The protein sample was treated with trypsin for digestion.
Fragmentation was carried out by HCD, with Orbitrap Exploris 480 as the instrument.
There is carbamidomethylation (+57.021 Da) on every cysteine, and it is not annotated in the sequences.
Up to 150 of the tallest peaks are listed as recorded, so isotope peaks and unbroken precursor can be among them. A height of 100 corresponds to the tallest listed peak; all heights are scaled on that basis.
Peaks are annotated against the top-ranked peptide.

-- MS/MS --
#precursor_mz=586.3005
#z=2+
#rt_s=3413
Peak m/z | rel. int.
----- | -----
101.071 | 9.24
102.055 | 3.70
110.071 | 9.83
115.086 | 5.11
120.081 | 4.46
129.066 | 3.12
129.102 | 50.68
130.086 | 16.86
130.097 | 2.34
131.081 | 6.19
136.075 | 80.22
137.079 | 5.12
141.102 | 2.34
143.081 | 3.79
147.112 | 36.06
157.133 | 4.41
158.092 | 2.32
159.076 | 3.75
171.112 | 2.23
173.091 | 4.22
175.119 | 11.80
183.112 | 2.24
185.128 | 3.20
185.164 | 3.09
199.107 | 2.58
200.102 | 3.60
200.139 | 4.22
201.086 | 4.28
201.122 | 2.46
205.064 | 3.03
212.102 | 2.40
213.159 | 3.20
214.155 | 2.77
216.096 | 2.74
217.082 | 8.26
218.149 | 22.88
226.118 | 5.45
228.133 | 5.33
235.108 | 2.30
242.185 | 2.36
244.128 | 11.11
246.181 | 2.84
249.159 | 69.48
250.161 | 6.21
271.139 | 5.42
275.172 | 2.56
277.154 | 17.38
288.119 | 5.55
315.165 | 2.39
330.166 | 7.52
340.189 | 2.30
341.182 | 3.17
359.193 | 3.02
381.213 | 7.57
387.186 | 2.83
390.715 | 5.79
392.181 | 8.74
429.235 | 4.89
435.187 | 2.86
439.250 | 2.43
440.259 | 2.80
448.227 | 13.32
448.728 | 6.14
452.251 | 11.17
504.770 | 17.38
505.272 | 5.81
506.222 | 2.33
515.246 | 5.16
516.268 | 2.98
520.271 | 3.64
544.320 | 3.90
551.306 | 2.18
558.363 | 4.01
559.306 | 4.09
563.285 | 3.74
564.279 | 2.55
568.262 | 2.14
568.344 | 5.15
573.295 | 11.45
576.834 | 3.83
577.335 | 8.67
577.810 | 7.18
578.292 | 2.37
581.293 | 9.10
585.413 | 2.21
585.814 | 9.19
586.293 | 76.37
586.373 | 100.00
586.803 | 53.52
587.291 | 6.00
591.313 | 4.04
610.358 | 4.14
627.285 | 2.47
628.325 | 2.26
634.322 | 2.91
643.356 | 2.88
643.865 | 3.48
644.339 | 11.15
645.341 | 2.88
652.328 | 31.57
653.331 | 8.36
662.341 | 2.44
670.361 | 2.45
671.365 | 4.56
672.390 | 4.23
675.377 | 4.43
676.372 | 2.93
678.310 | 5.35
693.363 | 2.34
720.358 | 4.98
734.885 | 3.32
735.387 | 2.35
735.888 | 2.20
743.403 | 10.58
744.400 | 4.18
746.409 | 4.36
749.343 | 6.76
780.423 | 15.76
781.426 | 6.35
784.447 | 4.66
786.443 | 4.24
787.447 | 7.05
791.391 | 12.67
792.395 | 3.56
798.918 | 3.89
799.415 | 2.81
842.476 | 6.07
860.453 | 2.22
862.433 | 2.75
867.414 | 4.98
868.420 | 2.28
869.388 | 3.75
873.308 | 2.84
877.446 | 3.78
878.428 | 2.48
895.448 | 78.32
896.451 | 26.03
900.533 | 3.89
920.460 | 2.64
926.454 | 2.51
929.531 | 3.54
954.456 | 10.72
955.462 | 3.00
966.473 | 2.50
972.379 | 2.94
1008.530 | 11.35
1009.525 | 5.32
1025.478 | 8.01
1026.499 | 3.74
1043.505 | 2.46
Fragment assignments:
- Y immonium, 136.075
- y8+, 895.448
- a2+, 249.159
- y1-H2O+, 129.102
- y1+, 147.112
- y6+, 652.328
- y8+ 13C, 896.451
- y2+, 218.149
- b2+, 277.154
- y9++, 504.770
- y1-NH3+, 130.086
- y7+, 780.423
- y8++, 448.227
- b7+, 791.391
- b5-H2O+, 573.295
- y9+, 1008.530
- y4+, 452.251
- internal-DK, 244.128
- b8+, 954.456
- y5+, 581.293
- b3+, 392.181
- y6+ 13C, 653.331
- y3+, 381.213
- y7+ 13C, 781.426
- a2+ 13C, 250.161
- y8++ 13C, 448.728
- y9++ 13C, 505.272
- y7++, 390.715
- y9+ 13C, 1009.525
- Y immonium 13C, 137.079
- b6+, 720.358
- internal-AE, 201.086
- y2-H2O+, 200.139
- internal-AE-CO, 173.091
- b5+, 591.313
- y8-H2O+, 877.446
- y5-H2O+, 563.285
- E immonium, 102.055
- b4+, 520.271
- b7+ 13C, 792.395
- b8+ 13C, 955.462
- y6-H2O+, 634.322
- internal-AEAY, 435.187
- a8+, 926.454
- y8-NH3+, 878.428
- y2-NH3+, 201.122
- internal-DKA, 315.165
- internal-AY, 235.108
Peptide: YLDKAEAYAK
ID confidence: high, 99%
Molecular formula: C54H82N12O17
Theoretical neutral mass: 1170.5921 Da
Precursor error: -4.8 ppm
Bonds covered: 9 of 9
Specificity: one end was not made by the enzyme